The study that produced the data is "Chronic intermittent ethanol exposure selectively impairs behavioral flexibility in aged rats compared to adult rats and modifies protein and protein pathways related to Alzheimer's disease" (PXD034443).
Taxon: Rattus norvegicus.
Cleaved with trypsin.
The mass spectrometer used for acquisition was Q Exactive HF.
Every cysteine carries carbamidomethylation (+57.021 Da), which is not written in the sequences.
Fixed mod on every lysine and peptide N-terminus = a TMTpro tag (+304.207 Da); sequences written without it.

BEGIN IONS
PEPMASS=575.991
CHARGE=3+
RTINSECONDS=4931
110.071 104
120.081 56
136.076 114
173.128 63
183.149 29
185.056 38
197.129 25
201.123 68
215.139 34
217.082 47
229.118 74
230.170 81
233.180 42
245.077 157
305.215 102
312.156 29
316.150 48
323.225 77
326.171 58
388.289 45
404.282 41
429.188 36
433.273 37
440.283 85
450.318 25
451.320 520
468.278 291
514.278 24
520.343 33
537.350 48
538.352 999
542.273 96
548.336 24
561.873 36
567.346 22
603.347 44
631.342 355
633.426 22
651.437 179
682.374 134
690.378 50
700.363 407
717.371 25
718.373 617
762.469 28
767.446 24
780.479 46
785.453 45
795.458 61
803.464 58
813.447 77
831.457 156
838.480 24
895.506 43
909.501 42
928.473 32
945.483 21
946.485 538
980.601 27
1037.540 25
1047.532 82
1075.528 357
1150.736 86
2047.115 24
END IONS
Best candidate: YYSLDELSK
Estimated probability: 0.99
Modifications: only the fixed ones
Molecular formula: C67[13C]14H126N12[15N]4O24
Calculated monoisotopic mass: 1724.9482 Da
Share of listed intensity explained: 79%
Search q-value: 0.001
Taxon: Rattus norvegicus
Measured neutral mass: 1724.951 Da
Stretches of unproven order: none
Annotation: imm. Y = 136.076 | internal SL-CO = 173.128 | internal SL = 201.123 | internal DE-CO = 217.082 | internal LD = 229.118 | internal DE = 245.077 | cleaved tag = 305.215 | internal SLD = 316.150 | a1 = 440.283 | y1 = 451.320 | b1 = 468.278 | y2-H2O = 520.343 | y2 = 538.352 | a2 = 603.347 | b2 = 631.342 | y3-H2O = 633.426 | y3 = 651.437 | a3 = 690.378 | b3-H2O = 700.363 | b3 = 718.373 | y4-H2O = 762.469 | y4 = 780.479 | a4 = 803.464 | b4-H2O = 813.447 | b4 = 831.457 | y5 = 895.506 | b5-H2O = 928.473 | b5 = 946.485 | a6 = 1047.532 | b6 = 1075.528